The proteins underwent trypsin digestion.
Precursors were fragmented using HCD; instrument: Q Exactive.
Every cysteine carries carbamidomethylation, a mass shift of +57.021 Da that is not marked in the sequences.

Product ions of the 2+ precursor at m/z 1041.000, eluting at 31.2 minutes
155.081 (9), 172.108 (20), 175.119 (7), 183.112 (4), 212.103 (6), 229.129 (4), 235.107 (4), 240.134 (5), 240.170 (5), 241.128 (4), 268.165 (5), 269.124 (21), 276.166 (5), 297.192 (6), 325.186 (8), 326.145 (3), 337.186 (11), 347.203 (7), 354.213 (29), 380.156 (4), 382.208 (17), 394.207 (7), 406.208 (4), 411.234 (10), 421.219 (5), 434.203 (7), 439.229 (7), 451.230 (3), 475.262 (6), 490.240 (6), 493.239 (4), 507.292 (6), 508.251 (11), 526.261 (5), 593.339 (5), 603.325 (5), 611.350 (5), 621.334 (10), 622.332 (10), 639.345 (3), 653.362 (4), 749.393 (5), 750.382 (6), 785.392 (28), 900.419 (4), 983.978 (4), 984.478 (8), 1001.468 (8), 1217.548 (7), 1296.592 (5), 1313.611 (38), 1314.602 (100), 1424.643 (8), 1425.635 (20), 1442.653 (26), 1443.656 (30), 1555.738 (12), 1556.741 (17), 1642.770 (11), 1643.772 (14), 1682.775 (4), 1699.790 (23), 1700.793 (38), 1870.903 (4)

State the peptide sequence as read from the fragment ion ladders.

The precursor appears at m/z 1041.000 with charge 2+; its neutral mass is 2079.985 Da.

y ions in order from the C-terminus, measured from water plus a proton (19.018):
y1 175.119: +156.101 = R
y2 276.166: +101.047 = T
y3 347.203: +71.037 = A
y4 475.262: +128.059 = Q
y5 622.332: +147.070 = F
y6 785.392: +163.060 = Y
y7 900.419: +115.027 = D
y8 1001.468: +101.049 = T
y10 1217.548: +216.080 = a gap (could be D + T, or E + S, in either order)
y11 1314.602: +97.054 = P
y12 1442.653: +128.051 = Q
y13 1555.738: +113.085 = L/I
y14 1642.770: +87.032 = S
y15 1699.790: +57.020 = G
Beyond the last y ion, up to the whole peptide (MH+): 381.20 = residues not identified by this step

b series, N-terminal residue first, counted from a proton (1.007):
b? 212.103: +211.096 = a gap (could be N + P, in either order)
b? 269.124: +57.021 = G
b? 382.208: +113.084 = L/I
b? 439.229: +57.021 = G
b? 526.261: +87.032 = S
b? 639.345: +113.084 = L/I

Sequence with mass gaps: <gap 211.096>GLGSLQP<gap 216.080>TDYFQATR. Mass does not tell L from I, so L stands for either.

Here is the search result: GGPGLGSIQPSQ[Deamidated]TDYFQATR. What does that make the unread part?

The gap of 211.096 is GGP, calculated 211.096.
The gap of 216.080 is SQ[Deamidated], calculated 216.075.
Calculated mass 2079.986 Da; observed 2079.985 Da.

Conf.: fairly confident, 95%
Peak annotations: 175.119 = y1, 276.166 = y2, 347.203 = y3, 475.262 = y4, 622.332 = y5, 785.392 = y6, 900.419 = y7, 1001.468 = y8, 1217.548 = y10, 1314.602 = y11, 1442.653 = y12, 1555.738 = y13, 1642.770 = y14, 1699.790 = y15, 983.978 = y18^2, 212.103 = b3, 269.124 = b4, 382.208 = b5, 439.229 = b6, 526.261 = b7, 639.345 = b8, 1424.643 = y12-H2O, 1425.635 = y12-NH3, 1682.775 = y15-NH3, 421.219 = b6-H2O, 508.251 = b7-H2O, 621.334 = b8-H2O, 749.393 = b9-H2O, 750.382 = b9-NH3, 241.128 = a4, 354.213 = a5, 411.234 = a6, 611.350 = a8, 155.081 = int(GP), 268.165 = int(PGL), 325.186 = int(GPGL), 984.478 = y18^2+i, 1443.656 = y12+i, 1556.741 = y13+i, 1643.772 = y14+i, 1700.793 = y15+i